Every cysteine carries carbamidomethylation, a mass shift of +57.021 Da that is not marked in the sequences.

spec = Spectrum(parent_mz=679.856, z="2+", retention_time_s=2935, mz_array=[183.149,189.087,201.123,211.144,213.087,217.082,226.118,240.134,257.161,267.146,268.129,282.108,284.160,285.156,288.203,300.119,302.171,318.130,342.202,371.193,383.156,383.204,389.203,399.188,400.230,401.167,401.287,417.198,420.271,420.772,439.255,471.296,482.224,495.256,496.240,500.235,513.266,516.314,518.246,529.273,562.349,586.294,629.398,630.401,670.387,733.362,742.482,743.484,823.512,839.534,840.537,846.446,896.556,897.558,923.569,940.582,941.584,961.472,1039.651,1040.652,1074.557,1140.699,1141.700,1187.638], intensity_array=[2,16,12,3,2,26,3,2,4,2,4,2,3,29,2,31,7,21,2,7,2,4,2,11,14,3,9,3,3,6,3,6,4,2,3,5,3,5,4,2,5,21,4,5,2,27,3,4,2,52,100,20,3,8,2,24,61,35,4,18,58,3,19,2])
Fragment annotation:
mz,ion
257.16,a3
267.15,b3-H2O
268.13,b3-NH3
285.16,b3
342.20,internal-ILD
383.20,y3-NH3
400.23,y3
495.26,b5-H2O
496.24,b5-NH3
513.27,b5
529.27,y4
586.29,y5
733.36,y6
846.45,y7
961.47,y8
1074.56,y9
1187.64,y10
Proposed sequence: NGILDLFGEPQR
Est. probability: 0.99
Other possibilities: none
Molecular formula: C60H95N17O19
Bonds covered: 8 of 11
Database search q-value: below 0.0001
Species: Chaetomium thermophilum
Precursor neutral mass: 1357.697 Da
Residues whose order the peaks leave open: N1-G2, P10-R12

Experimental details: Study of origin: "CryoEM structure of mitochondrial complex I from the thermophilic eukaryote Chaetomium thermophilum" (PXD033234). Derived from Thermochaetoides thermophila. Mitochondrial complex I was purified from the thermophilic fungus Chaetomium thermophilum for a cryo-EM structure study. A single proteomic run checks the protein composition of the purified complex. Sample conditions: material: purified mitochondrial complex I. The protein sample was treated with trypsin for digestion. Fragment spectra were generated by HCD and measured on Orbitrap Fusion Lumos.